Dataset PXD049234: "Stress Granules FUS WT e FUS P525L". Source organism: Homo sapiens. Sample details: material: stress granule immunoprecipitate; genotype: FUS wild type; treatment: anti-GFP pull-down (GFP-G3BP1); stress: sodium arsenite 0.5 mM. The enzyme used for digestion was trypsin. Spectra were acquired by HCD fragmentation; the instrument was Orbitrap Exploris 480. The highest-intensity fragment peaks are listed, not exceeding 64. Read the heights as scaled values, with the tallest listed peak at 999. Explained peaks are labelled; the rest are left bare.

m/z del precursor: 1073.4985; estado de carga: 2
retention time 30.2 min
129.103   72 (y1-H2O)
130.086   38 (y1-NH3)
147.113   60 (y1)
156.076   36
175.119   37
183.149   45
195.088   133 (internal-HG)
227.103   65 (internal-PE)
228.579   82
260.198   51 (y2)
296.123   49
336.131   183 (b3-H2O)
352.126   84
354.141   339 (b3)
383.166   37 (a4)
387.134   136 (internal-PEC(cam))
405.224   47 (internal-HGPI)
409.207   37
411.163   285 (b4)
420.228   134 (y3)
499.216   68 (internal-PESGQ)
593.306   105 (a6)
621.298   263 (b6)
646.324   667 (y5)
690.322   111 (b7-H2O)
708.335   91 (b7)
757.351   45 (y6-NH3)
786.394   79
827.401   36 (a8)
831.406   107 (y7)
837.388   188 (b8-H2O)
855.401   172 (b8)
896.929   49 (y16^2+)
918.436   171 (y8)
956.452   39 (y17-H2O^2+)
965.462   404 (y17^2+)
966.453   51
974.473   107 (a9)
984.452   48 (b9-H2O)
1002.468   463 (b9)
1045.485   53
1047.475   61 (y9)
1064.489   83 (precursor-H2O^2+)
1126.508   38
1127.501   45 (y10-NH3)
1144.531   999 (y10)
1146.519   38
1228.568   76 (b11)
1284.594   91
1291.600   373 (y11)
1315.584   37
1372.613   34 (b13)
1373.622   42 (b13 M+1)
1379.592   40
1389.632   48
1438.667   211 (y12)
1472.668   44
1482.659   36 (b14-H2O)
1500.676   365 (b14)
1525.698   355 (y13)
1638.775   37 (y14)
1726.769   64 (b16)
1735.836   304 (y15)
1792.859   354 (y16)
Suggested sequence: SEHGPISFFPESGQPEC(cam)LK
Chance of being right: 0.99
Modified residues: carbamidomethylation on C17 | Mass error: -0.6 ppm | Cleavages seen: 16 of 18 | From protein: Zinc finger protein 512 (ZNF512, Q96ME7) | Position in protein: 308-326 | Species: Homo sapiens | Stretches of unproven order: S1-E2, P15-E16